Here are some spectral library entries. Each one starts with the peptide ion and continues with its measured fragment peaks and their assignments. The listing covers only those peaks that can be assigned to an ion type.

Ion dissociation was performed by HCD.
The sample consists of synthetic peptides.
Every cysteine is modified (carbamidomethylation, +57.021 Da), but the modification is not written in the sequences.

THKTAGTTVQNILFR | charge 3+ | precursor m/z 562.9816
897.485  14 <b9>
889.526  11 <y7>
798.410  17 <b8>
790.459  86 <y6>
780.403  9 <b8-18>
773.429  15 <y6-17>
724.916  13 <y13^2>
697.362  9 <b7>
683.382  16 <b13^2>
662.399  62 <y5>
626.836  22 <b12^2>
570.292  35 <b11^2>
557.307  100 <precursor-17^3>
513.273  36 <b10^2>
504.268  13 <b10-18^2>
449.242  33 <b9^2>
445.265  8 <y7^2>
440.238  32 <b9-18^2>
435.275  49 <y3>
399.710  21 <b8^2>
395.733  19 <y6^2>
390.703  26 <b8-18^2>
340.180  7 <b7-18^2>
322.187  20 <y2>
239.114  16 <b2>
228.134  7 <int. VQ>
175.120  10 <y1>
120.081  20 <imm F>
Est. probability: 0.99